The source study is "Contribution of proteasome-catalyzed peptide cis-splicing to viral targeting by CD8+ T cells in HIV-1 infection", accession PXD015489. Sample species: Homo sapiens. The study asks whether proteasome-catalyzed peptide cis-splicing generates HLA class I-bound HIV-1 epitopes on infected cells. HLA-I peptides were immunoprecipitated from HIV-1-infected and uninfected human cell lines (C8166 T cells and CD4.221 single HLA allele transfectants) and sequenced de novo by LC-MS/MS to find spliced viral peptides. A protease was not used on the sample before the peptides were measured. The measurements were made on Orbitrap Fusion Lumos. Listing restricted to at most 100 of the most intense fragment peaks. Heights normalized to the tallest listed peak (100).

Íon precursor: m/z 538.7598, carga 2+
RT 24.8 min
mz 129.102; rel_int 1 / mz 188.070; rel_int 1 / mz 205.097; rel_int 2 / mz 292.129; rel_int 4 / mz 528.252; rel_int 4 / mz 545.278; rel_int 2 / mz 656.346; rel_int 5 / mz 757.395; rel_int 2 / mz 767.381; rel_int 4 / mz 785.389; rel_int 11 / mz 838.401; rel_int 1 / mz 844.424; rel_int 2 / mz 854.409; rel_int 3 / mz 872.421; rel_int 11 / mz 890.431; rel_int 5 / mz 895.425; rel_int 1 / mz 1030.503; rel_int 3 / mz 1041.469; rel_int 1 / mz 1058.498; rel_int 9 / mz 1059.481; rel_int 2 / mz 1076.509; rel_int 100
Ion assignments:
prec: 1076.509
b8: 872.421
b7: 785.389
b6: 656.346
y2: 292.129
b7-H2O: 767.381
b5: 528.252
b8-H2O: 854.409
y1: 205.097
a8: 844.424
a7: 757.395
Best match: RENGAKESW
Estimated confidence: 99%
PTMs: none
Calculated mass: 1075.5047 Da
Error: +0.3 ppm
Share of listed intensity explained: 85%
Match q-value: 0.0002
Protein match: Synaptotagmin-like protein 2 (SYTL2, Q9HCH5)
Taxon: Homo sapiens
Neutral mass: 1075.505 Da
Order not fixed by the main ion series: R1-A5